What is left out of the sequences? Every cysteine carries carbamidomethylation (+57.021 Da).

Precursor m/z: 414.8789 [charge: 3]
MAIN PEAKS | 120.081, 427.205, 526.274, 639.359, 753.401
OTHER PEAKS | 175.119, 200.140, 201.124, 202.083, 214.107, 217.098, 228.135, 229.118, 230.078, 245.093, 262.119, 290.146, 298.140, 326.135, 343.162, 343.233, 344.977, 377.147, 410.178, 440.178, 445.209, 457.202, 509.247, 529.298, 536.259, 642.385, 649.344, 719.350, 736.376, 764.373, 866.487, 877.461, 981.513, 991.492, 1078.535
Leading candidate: FNDINIVHDR
ID confidence: very strong
Modified residues: none | Calculated mass: 1241.6153 Da | Precursor mass error: -0.3 ppm | Share of listed intensity explained: 83% | Organism: Trichoplusia ni | Residues the ladder does not order: F1-N2
Fragment ions: 175.119 [y_1], 290.146 [y_2], 427.205 [y_3], 214.107 [y_3^2+], 526.274 [y_4], 639.359 [y_5], 753.401 [y_6], 866.487 [y_7], 981.513 [y_8], 262.119 [b_2], 377.147 [b_3], 410.178 [y_3-NH3], 509.247 [y_4-NH3], 736.376 [y_6-NH3], 1078.535 [y_9-NH3], 245.093 [b_2-NH3], 200.140 [IN-CO internal], 201.124 [DI-CO internal], 202.083 [ND-CO internal], 228.135 [IN internal], 229.118 [DI internal], 230.078 [ND internal], 343.162 [NDI internal], 457.202 [NDIN internal], 120.081 [imm. F]

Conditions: The study covers Spodoptera frugiperda and Trichoplusia ni. Recorded for this sample: strain: High Five; material: cells; extract: tryptic peptides, high pH reversed-phase prefractionated; method: MaxQuant Andromeda peak list, HCD FTMS. The digest was prepared with trypsin. Multiply charged fragments may be listed at their singly charged m/z, since the data were charge-deconvoluted.